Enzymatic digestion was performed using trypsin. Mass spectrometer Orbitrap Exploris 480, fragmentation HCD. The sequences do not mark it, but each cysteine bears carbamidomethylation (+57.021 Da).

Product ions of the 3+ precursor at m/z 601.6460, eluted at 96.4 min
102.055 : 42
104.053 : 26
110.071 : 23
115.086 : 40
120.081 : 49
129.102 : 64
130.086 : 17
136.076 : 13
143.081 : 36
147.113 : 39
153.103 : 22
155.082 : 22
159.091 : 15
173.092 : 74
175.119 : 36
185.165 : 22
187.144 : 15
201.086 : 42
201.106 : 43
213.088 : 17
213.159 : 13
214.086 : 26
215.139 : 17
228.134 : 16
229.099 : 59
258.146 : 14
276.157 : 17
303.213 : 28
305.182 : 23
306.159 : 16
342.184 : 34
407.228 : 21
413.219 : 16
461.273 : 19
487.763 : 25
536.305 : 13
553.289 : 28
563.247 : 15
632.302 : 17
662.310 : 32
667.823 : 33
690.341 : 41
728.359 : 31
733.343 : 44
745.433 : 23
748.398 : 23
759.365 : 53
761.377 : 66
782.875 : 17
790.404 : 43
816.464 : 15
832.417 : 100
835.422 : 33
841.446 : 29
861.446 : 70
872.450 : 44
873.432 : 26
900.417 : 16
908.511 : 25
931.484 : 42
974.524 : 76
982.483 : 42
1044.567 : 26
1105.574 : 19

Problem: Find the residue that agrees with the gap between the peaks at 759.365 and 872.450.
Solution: The observed gap, 113.085, agrees with the residue mass of leucine or isoleucine (L/I), 113.084.

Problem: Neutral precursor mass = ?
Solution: Multiplying (m/z − 1.00728) by 3 gives a neutral mass of 1801.916 Da.

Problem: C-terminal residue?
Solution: K (lysine).

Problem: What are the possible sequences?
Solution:
* AAGFTDPVLVAANDGVGTK (confident, 99%)

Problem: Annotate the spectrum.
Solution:
* 115.086 = a2
* 120.081 = imm(F)
* 129.102 = y1-H2O
* 130.086 = y1-NH3
* 143.081 = b2
* 147.113 = y1
* 258.146 = int(VGT)
* 305.182 = y3
* 461.273 = y5
* 563.247 = b6
* 690.341 = y7
* 759.365 = b8
* 761.377 = y8
* 832.417 = y9
* 872.450 = b9
* 931.484 = y10
* 1044.567 = y11
Looks chimeric with: AELDKNGLVMASGHFSPDFLEK (4+, m/z 602.05): b2 201.086, y2 276.157, y4 536.305, b7 728.359, y7 835.422, b8 841.446, y8 982.483